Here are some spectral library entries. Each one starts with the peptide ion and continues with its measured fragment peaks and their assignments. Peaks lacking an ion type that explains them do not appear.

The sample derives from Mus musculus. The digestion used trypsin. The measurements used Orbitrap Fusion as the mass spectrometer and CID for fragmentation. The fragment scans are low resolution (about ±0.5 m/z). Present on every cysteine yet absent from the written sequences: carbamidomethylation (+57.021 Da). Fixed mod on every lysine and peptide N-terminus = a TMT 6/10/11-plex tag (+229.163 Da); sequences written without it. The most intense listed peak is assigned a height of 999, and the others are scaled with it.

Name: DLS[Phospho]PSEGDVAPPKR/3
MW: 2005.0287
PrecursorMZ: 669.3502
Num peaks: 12
345.04 23 b1
363.63 24 y4^2
449.11 158 b7-H3PO4^2 or y6^2
527.28 144 b3-H3PO4
528.40 41 b3-H3PO4 isotope
534.93 28 y8^2
637.00 999 precursor-H3PO4^3
642.93 119 y10^2
682.60 23 y11-H2O^2
691.67 297 y11^2
782.56 21 y13-H3PO4^2
1110.43 18 b8
Estimated probability: 98%